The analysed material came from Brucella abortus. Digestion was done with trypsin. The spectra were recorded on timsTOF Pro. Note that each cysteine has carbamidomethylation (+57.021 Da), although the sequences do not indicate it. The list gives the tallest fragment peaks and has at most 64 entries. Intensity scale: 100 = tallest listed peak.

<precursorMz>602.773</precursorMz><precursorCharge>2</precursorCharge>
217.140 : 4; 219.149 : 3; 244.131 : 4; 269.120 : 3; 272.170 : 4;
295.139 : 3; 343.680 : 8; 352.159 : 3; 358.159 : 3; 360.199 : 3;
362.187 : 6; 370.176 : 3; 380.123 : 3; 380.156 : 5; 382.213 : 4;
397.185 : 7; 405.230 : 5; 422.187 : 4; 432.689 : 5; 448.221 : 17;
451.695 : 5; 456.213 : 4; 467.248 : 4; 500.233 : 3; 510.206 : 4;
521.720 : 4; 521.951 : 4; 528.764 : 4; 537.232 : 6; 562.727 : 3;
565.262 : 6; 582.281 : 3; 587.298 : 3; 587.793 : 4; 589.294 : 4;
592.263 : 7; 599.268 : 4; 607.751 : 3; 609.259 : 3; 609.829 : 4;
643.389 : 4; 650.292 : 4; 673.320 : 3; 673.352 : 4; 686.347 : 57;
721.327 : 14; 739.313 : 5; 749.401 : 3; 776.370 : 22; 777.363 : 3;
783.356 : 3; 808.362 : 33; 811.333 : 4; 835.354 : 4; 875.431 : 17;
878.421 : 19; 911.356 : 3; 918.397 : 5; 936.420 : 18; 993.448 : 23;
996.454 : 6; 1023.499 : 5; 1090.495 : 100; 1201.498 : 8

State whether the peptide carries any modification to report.
No reportable modification.

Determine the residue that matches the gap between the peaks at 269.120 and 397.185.
Difference 128.065, in line with glutamine (Q) (residue mass 128.059).

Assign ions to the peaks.
  1090.495 y9
  808.362 y6
  993.448 y8
  936.420 y7
  448.221 y3
  721.327 y5
  397.185 b5
  537.232 y9-NH3++
  565.262 y10-H2O++
  380.156 b5-NH3
  918.397 y7-H2O
  739.313 b8-H2O
  244.131 y2-H2O
  352.159 y5-H2O++
  269.120 b4

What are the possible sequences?
GGPGQSSWWDK
Certainty: 0.99

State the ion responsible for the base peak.
m/z 1090.495 is y9: the last 9 residues (PGQSSWWDK), charge 1+.

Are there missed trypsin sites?
Zero.

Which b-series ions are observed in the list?
b4 and b5.